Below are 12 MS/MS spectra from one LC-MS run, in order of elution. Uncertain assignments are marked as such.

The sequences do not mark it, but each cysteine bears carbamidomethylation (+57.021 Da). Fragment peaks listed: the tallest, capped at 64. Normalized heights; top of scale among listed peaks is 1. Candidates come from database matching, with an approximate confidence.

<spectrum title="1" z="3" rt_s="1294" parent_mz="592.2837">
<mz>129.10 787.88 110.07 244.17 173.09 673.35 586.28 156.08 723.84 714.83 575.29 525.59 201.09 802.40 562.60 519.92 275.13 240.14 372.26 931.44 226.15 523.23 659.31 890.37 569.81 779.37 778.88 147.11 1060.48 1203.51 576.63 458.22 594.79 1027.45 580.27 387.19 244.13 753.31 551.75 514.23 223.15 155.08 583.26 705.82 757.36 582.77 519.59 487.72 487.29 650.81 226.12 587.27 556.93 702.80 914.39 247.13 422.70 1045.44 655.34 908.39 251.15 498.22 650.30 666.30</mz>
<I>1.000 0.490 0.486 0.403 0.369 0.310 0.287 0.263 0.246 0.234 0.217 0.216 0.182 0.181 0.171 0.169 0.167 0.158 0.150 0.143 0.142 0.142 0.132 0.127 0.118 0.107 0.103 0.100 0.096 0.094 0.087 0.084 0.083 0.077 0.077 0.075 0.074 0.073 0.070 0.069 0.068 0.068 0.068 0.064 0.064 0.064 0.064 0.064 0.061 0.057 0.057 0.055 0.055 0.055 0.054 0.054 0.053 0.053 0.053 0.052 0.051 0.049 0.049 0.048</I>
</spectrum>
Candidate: AEKEEKEEEGEDKPK
Est. probability: 99%
Monoisotopic mass: 1773.8269 Da
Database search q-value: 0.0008
Fragment annotation:
129.10 → y1-H2O
147.11 → y1
173.09 → a2
201.09 → b2
226.15 → y2-H2O
244.13 → DK internal
244.17 → y2
372.26 → y3
387.19 → EKE internal
422.70 → b7(2+)
458.22 → b4
487.29 → y4
525.59 → y13(3+)
551.75 → b9(2+)
586.28 → prec-H2O(3+)
587.27 → b5
594.79 → y10(2+)
650.30 → y11-H2O(2+)
650.81 → y11-NH3(2+)
655.34 → y6-H2O
659.31 → y11(2+)
673.35 → y6
714.83 → y12-H2O(2+)
723.84 → y12(2+)
778.88 → y13-H2O(2+)
779.37 → y13-NH3(2+)
787.88 → y13(2+)
802.40 → y7
931.44 → y8
1060.48 → y9

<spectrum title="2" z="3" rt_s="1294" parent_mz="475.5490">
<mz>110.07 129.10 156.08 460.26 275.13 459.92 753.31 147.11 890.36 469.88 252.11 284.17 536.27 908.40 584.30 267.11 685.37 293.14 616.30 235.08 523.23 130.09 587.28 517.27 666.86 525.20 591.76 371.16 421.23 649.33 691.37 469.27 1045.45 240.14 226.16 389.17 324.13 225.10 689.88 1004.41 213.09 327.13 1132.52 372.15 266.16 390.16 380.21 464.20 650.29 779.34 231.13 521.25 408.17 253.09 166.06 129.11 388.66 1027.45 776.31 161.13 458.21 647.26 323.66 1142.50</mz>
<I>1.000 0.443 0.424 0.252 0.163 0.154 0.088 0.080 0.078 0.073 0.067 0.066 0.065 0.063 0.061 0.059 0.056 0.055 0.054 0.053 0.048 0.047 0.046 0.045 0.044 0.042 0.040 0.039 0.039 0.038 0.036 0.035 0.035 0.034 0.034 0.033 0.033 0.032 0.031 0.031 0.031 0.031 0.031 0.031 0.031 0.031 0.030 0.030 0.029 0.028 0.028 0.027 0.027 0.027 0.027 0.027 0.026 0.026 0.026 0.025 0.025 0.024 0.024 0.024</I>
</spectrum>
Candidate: NHHEEEIDHHK
Est. probability: 99%
Monoisotopic mass: 1423.6229 Da
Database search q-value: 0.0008
Fragment annotation:
110.07 → immonium H
129.10 → y1-H2O
130.09 → y1-NH3
147.11 → y1
235.08 → b2-NH3
252.11 → b2
266.16 → y2-H2O
284.17 → y2
324.13 → b5(2+)
371.16 → b3-H2O
372.15 → b3-NH3
388.66 → b6(2+)
389.17 → b3
390.16 → DHH internal
421.23 → y3
469.88 → prec-NH3(3+)
525.20 → HEEE internal
536.27 → y4
587.28 → y9(2+)
647.26 → b5
649.33 → y5
776.31 → b6
1004.41 → b8

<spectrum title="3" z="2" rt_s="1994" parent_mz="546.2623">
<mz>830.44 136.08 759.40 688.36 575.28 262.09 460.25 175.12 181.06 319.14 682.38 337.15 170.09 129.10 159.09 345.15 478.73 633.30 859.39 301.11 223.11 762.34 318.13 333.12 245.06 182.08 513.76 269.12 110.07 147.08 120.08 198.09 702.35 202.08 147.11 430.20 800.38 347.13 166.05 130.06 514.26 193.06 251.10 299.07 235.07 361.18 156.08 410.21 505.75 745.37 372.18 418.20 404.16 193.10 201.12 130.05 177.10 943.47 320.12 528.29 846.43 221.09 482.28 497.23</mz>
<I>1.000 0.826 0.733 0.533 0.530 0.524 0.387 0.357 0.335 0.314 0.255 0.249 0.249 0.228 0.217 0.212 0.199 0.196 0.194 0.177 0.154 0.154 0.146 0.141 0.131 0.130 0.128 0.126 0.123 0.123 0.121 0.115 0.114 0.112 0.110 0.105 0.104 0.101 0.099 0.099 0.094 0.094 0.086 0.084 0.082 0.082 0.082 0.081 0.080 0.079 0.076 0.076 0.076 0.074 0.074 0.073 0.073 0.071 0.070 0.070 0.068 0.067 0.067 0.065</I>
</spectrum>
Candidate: NM(ox)AAIDVADR
Est. probability: 99%
Monoisotopic mass: 1090.5077 Da
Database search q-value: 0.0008
Fragment annotation:
175.12 → y1
198.09 → b2-CH4SO
245.06 → b2-NH3
262.09 → b2
269.12 → b3-CH4SO
333.12 → b3
361.18 → y3
404.16 → b4
460.25 → y4
575.28 → y5
688.36 → y6
759.40 → y7
830.44 → y8
Likely also present: KVEPLDPPEGSAAGDR (3+), giving y4 418.20, y7 633.30, b6 682.38, y8 762.34, y9 859.39

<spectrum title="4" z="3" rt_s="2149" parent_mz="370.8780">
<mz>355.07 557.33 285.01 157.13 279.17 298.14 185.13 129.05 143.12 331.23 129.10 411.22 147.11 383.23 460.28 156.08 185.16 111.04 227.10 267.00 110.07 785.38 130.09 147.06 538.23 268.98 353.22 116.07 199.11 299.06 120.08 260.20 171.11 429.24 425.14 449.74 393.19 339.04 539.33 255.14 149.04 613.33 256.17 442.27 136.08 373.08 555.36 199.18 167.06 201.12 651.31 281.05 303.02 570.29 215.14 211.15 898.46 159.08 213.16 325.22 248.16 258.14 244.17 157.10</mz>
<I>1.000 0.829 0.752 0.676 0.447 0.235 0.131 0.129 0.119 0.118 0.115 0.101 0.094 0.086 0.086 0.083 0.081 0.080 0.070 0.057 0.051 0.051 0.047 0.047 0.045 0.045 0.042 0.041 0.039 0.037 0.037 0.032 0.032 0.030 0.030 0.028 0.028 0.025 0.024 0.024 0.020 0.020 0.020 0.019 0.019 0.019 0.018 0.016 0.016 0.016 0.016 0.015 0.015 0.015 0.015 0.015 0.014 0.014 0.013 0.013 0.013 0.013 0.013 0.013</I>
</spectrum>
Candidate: VILGDHDITK
Est. probability: 90%
Monoisotopic mass: 1109.6081 Da
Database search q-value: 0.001
Fragment annotation:
110.07 → immonium H
116.07 → y2-NH3(2+)
129.10 → y1-H2O
130.09 → y1-NH3
147.11 → y1
185.16 → a2
213.16 → b2
248.16 → y2
393.19 → y7(2+)
449.74 → y8(2+)
613.33 → y5
785.38 → y7
898.46 → y8

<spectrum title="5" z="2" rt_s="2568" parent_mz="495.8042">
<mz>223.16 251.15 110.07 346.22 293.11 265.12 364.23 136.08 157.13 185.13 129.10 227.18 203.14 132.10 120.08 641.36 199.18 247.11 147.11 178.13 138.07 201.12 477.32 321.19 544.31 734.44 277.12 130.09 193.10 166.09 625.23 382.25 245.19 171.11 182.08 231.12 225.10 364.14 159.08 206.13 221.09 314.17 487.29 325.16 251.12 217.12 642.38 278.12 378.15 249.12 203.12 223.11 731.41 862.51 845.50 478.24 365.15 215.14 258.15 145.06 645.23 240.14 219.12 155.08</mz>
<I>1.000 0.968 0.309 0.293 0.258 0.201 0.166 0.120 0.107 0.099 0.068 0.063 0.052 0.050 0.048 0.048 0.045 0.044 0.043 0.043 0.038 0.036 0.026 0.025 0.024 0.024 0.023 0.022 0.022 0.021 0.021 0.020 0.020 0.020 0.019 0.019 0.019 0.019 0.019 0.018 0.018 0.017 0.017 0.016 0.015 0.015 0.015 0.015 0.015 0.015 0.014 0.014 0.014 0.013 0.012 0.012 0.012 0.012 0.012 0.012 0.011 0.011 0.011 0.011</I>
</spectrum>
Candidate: KQLDVFIK
Est. probability: 90%
Monoisotopic mass: 989.5910 Da
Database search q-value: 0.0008
Fragment annotation:
120.08 → immonium F
129.10 → y1-H2O
130.09 → y1-NH3
147.11 → y1
240.14 → b2-NH3
487.29 → prec-NH3(2+)
731.41 → b6
734.44 → y6
862.51 → y7

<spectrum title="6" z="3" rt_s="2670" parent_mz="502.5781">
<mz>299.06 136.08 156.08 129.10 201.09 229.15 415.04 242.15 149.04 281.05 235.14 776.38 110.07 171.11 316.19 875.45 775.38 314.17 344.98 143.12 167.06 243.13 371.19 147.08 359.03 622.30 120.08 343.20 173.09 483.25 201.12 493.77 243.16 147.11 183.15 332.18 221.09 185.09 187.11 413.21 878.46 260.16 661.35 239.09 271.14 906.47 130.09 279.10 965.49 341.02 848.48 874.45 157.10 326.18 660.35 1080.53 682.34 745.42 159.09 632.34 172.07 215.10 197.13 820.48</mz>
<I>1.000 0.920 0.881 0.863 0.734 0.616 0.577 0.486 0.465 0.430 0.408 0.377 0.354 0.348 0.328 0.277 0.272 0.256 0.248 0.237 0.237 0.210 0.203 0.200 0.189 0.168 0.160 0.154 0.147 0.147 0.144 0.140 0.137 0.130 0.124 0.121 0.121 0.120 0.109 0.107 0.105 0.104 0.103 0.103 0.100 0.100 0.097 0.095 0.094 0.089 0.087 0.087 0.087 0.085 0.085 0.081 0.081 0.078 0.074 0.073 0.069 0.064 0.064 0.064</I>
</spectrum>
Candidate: YVYDSPVKDYEK
Est. probability: 90%
Monoisotopic mass: 1504.7086 Da
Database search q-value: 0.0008
Fragment annotation:
129.10 → y1-H2O
130.09 → y1-NH3
136.08 → immonium Y
147.11 → y1
235.14 → a2
483.25 → y8(2+)
622.30 → y10(2+)
682.34 → y5
878.46 → y7
965.49 → y8
1080.53 → y9

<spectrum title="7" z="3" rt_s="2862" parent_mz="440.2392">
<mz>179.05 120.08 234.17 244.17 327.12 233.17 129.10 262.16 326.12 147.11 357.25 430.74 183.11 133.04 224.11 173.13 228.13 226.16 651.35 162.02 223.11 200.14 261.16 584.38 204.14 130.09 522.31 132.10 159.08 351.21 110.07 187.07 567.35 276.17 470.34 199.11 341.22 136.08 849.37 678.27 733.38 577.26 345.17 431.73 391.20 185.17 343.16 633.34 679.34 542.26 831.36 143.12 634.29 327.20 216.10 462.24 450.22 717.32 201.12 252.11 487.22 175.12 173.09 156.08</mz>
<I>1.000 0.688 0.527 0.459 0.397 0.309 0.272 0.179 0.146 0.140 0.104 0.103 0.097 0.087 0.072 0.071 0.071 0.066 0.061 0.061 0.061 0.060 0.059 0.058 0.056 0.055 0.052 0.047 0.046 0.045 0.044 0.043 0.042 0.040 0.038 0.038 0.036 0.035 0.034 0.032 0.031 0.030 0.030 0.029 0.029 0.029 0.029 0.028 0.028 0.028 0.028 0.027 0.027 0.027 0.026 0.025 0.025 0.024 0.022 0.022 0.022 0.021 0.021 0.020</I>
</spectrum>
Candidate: FKDADGTNLLPK
Est. probability: 99%
Monoisotopic mass: 1317.6929 Da
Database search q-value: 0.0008
Fragment annotation:
120.08 → immonium F
129.10 → y1-H2O
130.09 → y1-NH3
147.11 → y1
223.11 → b4-NH3(2+)
226.16 → y2-H2O
244.17 → y2
276.17 → b2
341.22 → NLL internal
357.25 → y3
391.20 → b3
462.24 → b4
470.34 → y4
567.35 → y5-NH3
577.26 → b5
584.38 → y5
634.29 → b6
717.32 → b7-H2O
831.36 → b8-H2O
849.37 → b8

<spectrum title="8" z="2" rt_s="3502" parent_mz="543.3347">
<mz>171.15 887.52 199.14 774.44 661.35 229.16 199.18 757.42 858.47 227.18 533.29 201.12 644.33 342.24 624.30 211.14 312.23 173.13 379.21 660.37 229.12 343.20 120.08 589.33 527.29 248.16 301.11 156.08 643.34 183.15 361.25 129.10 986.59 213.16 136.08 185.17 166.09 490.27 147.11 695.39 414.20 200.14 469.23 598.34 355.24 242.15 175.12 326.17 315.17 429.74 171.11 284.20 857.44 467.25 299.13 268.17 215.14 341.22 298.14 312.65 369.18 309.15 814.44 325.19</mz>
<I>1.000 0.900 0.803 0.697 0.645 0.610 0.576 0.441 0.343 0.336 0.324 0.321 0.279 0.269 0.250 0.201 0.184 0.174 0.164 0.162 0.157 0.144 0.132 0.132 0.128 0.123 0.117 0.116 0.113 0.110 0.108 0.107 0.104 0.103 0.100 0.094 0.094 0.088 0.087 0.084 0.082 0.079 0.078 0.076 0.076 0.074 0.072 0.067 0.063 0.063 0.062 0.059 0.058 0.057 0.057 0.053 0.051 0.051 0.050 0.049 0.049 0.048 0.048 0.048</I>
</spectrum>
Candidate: VVIIQGDITK
Est. probability: 99%
Monoisotopic mass: 1084.6492 Da
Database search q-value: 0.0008
Fragment annotation:
129.10 → y1-H2O
147.11 → y1
171.15 → a2
185.17 → VI-CO internal
199.14 → b2
199.18 → II-CO internal
201.12 → DI-CO internal
213.16 → VI internal
215.14 → IT internal
227.18 → II internal
229.12 → DI internal
242.15 → IQ internal
248.16 → y2
301.11 → QGD internal
312.23 → b3
355.24 → IIQ internal
361.25 → y3
414.20 → IQGD internal
533.29 → y5
643.34 → y6-H2O
644.33 → y6-NH3
661.35 → y6
774.44 → y7
887.52 → y8
986.59 → y9

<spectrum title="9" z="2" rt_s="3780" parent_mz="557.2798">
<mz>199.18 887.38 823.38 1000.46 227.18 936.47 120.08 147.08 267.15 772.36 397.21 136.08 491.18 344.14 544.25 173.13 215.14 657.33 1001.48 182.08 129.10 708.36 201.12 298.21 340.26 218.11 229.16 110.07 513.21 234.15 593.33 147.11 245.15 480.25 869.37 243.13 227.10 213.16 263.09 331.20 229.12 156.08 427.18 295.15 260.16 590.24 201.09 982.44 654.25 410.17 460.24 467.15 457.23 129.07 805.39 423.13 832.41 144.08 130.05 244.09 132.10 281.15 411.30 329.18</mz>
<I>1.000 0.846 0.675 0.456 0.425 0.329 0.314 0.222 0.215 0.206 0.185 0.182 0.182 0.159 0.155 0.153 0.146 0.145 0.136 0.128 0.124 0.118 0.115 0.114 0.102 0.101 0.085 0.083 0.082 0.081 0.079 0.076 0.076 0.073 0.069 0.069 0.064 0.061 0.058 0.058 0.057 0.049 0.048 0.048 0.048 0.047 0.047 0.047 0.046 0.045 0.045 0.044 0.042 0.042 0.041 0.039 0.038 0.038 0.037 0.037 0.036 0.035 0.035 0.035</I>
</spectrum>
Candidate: ILDDLM(ox)YSK
Est. probability: 99%
Monoisotopic mass: 1112.5424 Da
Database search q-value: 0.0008
Fragment annotation:
129.10 → y1-H2O
136.08 → immonium Y
147.11 → y1
199.18 → a2
201.12 → LD-CO internal
227.18 → b2
229.12 → LD internal
234.15 → y2
344.14 → LDD internal
397.21 → y3
457.23 → b4
480.25 → y4-CH4SO
544.25 → y4
593.33 → y5-CH4SO
657.33 → y5
708.36 → y6-CH4SO
772.36 → y6
823.38 → y7-CH4SO
869.37 → y7-H2O
887.38 → y7
936.47 → y8-CH4SO
1000.46 → y8

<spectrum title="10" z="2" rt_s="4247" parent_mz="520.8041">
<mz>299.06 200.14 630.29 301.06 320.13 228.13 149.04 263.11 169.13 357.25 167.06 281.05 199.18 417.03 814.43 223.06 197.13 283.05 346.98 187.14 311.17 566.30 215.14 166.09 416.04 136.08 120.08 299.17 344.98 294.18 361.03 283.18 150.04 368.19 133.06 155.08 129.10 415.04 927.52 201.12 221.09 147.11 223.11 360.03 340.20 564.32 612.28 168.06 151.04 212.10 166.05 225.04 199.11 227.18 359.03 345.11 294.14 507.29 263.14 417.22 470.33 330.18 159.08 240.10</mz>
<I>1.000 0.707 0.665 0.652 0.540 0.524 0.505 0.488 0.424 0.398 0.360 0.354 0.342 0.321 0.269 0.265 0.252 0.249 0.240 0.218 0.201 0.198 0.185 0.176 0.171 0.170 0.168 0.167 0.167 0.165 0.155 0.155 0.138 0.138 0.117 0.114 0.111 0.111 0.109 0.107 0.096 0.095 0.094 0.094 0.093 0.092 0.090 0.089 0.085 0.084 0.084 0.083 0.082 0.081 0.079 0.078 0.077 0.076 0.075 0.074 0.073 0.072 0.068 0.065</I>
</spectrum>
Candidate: ILNDDIPLK
Est. probability: 90%
Monoisotopic mass: 1039.5914 Da
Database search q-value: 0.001
Fragment annotation:
129.10 → y1-H2O
147.11 → y1
199.18 → a2
227.18 → b2
357.25 → y3
470.33 → y4
814.43 → y7
927.52 → y8

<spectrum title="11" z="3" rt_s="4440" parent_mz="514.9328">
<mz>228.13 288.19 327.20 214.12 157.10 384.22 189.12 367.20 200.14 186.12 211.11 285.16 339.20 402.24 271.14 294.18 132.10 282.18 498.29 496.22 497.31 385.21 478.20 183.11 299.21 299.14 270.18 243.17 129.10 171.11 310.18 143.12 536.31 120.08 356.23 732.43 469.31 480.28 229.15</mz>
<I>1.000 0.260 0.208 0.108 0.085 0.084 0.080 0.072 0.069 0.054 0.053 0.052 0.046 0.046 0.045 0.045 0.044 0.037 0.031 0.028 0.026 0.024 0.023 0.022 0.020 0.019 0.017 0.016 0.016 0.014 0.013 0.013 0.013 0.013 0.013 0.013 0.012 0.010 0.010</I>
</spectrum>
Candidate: HGAETIDSPVFELK
Est. probability: 60%
Runners-up: anything else (confidence 40%)
Fragment annotation:
120.08 → immonium F
129.10 → y1-H2O
243.17 → y2-NH3
478.20 → b5-H2O
496.22 → b5
536.31 → y4
732.43 → y6

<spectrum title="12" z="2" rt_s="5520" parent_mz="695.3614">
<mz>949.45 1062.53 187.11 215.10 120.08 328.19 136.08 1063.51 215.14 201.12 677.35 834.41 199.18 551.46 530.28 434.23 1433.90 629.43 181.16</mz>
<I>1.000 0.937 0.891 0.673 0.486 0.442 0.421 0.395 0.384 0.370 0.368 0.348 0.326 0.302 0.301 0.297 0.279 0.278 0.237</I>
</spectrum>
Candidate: DVILDDVSVTGEK
Est. probability: 90%
Monoisotopic mass: 1388.7035 Da
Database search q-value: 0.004
Fragment annotation:
187.11 → a2
201.12 → VT internal
215.10 → b2
328.19 → b3
434.23 → y4
949.45 → y9
1062.53 → y10

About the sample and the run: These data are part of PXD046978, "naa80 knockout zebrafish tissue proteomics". Organism of origin: Danio rerio. Sample conditions: material: gut; genotype: wild type. Proteins were subjected to digestion with trypsin. MS/MS on Orbitrap Exploris 480, fragmentation by HCD.